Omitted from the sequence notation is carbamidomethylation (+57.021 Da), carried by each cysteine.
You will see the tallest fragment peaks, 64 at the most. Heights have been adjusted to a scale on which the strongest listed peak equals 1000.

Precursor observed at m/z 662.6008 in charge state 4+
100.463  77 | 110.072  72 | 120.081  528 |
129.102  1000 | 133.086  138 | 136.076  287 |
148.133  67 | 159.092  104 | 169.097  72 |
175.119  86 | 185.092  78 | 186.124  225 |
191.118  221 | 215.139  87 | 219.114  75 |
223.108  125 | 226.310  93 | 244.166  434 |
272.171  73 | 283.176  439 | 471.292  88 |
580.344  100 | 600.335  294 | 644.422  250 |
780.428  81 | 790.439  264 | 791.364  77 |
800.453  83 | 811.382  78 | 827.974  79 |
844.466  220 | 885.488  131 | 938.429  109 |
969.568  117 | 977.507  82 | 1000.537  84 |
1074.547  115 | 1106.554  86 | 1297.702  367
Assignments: 244.166 -> y2+ +PK, 471.292 -> y5+ +VGA, 600.335 -> y6+ +E, 800.453 -> y8+ +SL, 1000.537 -> y10+ +EA, 1297.702 -> y13+ +PSL, 790.439 -> y16++ +PGK, 811.382 -> b7+, 129.102 -> y1-H2O+, 283.176 -> PGK internal, 580.344 -> PGKPSL internal, 120.081 -> F immonium
Likeliest peptide: FKM(ox)PSFGVSAPGKPSLEASLEVGAPK
Conf.: strong, 90%
Elemental formula: C120H191N29O36S
Cleavages seen: 8 of 25
Protein: AHNAK nucleoprotein 2 (Ahnak2, A0A7N9VR94)
Taxon: Mus musculus
Neutral mass: 2646.374 Da

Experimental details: The biological source of the sample is Mus musculus. Recorded for this sample: strain: NIH3T3; material: cell lysate; extract: biotinylated 20(S)-hydroxycholesterol probe pulldown. The proteins had been digested by trypsin. Acquired with HCD fragmentation.